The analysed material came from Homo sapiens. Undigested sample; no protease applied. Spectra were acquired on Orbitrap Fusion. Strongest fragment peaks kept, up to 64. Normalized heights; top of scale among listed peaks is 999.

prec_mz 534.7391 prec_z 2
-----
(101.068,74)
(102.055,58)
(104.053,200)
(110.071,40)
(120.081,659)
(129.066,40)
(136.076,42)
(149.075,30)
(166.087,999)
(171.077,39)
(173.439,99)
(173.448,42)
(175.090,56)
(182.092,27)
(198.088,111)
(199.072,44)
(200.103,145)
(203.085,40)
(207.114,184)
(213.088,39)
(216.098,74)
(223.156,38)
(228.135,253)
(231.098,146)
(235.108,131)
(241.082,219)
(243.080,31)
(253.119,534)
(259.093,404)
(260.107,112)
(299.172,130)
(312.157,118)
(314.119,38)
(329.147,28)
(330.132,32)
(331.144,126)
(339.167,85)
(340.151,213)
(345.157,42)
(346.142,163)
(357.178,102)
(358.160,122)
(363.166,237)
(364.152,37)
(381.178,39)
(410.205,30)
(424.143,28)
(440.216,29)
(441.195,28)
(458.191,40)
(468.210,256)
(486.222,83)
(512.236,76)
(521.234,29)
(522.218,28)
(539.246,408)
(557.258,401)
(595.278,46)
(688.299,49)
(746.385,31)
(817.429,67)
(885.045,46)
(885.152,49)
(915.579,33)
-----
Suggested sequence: EEVQAMQSF
ID confidence: 0.99
Molecular formula: C45H69N11O17S
Calculated mass: 1067.4594 Da
Intensity explained: 79%
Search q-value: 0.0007
Precursor neutral mass: 1067.464 Da
Order taken from the database: none
Explained peaks: 102.06: a1, 104.05: Imm-M, 120.08: Imm-F, 166.09: y1, 175.09: internal AM-28, 198.09: internal QS-18, 200.10: internal QA, 203.09: internal AM, 216.10: internal QS, 228.14: internal VQ, 231.10: a2, 235.11: y2-18, 241.08: b2-18, 253.12: y2, 259.09: b2, 260.11: internal MQ, 299.17: internal VQA, 331.14: internal QAM, 339.17: internal EVQ-18, 340.15: b3-18, 357.18: internal EVQ, 358.16: b3, 363.17: y3-18, 364.15: y3-17, 381.18: y3, 468.21: b4-18, 486.22: b4, 539.25: b5-18, 557.26: b5, 688.30: b6